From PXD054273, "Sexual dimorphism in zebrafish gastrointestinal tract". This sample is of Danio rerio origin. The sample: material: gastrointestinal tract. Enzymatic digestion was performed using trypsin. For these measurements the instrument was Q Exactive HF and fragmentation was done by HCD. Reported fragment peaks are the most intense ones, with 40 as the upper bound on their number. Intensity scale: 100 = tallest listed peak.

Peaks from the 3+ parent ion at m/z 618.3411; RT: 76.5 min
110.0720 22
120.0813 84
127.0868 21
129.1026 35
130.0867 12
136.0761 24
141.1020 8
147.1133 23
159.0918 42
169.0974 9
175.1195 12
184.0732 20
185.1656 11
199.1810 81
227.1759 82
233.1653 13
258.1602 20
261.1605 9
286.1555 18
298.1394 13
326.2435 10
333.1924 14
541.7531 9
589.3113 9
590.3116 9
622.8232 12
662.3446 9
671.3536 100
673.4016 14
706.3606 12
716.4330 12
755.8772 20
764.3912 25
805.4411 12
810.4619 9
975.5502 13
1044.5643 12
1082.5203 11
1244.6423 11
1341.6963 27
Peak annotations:
147.11 y1+
673.40 y5+
810.46 y6+
1044.56 y8+
1244.64 y10+
622.82 y10++
1341.70 y11+
671.35 y11++
764.39 y12++
227.18 b2+
326.24 b3+
129.10 y1-H2O+
130.09 y1-NH3+
662.34 y11-H2O++
755.88 y12-NH3++
199.18 a2+
141.10 PA-CO internal
169.10 PA internal
258.16 VW-CO internal
286.16 VW internal
298.14 PAE internal
110.07 imm(H)
120.08 imm(F)
159.09 imm(W)
Peptide call: ILVWPAEFSHWLNIK, probability 0.99
Modified residues: none; Chemical formula: C92H133N21O20; Precursor mass error: -1.1 ppm; Share of listed intensity explained: 77%; Bonds covered: 8 of 14; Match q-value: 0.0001; Protein's organism: Danio rerio; Measured neutral mass: 1852.001 Da; Order taken from the database: A6-E7, F8-S9, W11-I14